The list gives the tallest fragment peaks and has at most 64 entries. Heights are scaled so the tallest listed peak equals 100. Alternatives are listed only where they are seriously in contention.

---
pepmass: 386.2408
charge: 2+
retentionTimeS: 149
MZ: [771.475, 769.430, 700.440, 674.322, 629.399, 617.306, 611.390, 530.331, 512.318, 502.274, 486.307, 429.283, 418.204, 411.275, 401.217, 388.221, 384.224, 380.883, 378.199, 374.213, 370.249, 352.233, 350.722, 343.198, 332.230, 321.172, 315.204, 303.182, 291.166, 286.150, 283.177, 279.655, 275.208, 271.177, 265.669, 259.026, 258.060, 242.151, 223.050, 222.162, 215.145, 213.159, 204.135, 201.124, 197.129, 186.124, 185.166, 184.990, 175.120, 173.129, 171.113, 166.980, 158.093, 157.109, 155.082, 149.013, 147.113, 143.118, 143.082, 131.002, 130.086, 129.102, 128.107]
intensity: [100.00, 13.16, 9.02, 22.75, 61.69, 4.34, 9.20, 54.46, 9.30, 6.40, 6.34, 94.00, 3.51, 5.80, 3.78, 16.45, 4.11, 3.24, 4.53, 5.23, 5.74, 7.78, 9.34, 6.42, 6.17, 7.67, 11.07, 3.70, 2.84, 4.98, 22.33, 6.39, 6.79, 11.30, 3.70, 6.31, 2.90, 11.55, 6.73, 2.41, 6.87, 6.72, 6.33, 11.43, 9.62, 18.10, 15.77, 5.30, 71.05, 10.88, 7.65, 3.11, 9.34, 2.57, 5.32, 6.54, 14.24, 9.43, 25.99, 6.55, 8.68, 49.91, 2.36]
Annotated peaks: 147.113 [y(1)]; 275.208 [y(2)]; 332.230 [y(3)]; 429.283 [y(4)]; 215.145 [y(4) 2+]; 530.331 [y(5)]; 265.669 [y(5) 2+]; 629.399 [y(6)]; 315.204 [y(6) 2+]; 700.440 [y(7)]; 350.722 [y(7) 2+]; 143.082 [b(2)]; 242.151 [b(3)]; 343.198 [b(4)]; 129.102 [y(1)-H2O]; 130.086 [y(1)-NH3]; 411.275 [y(4)-H2O]; 512.318 [y(5)-H2O]; 611.390 [y(6)-H2O]; 771.475 [prec]; 283.177 [PGK internal]; 384.224 [TPGK internal]
Candidates:
* AAVTPGKK (0.99)
Modified residues: none; Mass error: +2.6 ppm; Order not shown by the fragments: none

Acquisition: A shotgun proteomics data analysis pipeline and database were developed to identify human-infectious virus species from proteomic data. For evaluation, supernatants of Vero cell cultures infected with three Togaviridae (Rio Negro, Sindbis and Pixuna virus) and a negative sample were analysed. Sample details: strain: Vero; material: cell culture supernatant; extract: SP3 bead-based trypsin digest. Proteolysis was carried out with trypsin. These spectra were measured on Q Exactive.